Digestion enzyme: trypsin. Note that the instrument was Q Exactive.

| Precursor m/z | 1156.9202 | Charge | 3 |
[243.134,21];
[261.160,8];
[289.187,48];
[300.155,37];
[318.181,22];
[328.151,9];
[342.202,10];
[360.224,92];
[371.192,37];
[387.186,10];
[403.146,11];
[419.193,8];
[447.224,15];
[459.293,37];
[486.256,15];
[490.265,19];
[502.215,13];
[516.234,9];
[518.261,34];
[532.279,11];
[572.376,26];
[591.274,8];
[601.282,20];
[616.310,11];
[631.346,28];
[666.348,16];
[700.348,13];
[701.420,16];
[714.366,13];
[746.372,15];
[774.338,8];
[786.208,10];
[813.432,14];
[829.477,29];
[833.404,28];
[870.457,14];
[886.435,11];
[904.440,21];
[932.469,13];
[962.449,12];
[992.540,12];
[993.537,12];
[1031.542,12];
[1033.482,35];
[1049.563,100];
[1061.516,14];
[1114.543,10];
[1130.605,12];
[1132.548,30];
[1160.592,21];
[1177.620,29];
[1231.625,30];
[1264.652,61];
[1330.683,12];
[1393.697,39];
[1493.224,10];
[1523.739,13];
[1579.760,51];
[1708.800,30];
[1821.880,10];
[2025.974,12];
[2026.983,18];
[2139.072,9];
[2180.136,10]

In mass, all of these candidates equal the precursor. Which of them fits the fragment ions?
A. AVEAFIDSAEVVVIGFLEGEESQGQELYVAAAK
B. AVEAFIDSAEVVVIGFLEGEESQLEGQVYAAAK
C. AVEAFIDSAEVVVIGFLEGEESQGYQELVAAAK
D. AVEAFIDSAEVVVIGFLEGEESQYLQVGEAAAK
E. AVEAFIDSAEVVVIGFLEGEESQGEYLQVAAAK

Candidate C: AVEAFIDSAEVVVIGFLEGEESQGYQELVAAAK.

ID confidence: 0.99
Marked peaks:
| m/z | ion |
|---|---|
| 243.134 | internal LE |
| 261.160 | internal FI |
| 289.187 | y3 |
| 300.155 | b3 |
| 318.181 | internal IGF |
| 342.202 | internal ELV |
| 360.224 | y4 |
| 371.192 | b4 |
| 387.186 | internal IDSA |
| 403.146 | internal DSAE |
| 447.224 | internal VEAF |
| 459.293 | y5 |
| 490.265 | a5 |
| 518.261 | b5 |
| 572.376 | y6 |
| 631.346 | b6 |
| 701.420 | y7 |
| 746.372 | b7 |
| 829.477 | y8 |
| 833.404 | b8 |
| 886.435 | b9-H2O |
| 904.440 | b9 |
| 992.540 | y9 |
| 993.537 | y9 iso1 |
| 1031.542 | y10-H2O |
| 1033.482 | b10 |
| 1049.563 | y10 |
| 1061.516 | y20-NH3^2 |
| 1114.543 | b11-H2O |
| 1132.548 | b11 |
| 1160.592 | y11-NH3 |
| 1177.620 | y11 |
| 1231.625 | b12 |
| 1264.652 | y12 |
| 1330.683 | b13 |
| 1393.697 | y13 |
| 1579.760 | y15 |
| 1708.800 | y16 |
| 1821.880 | y17 |
| 2025.974 | y19 |
| 2026.983 | y19 iso1 |
| 2139.072 | y20 |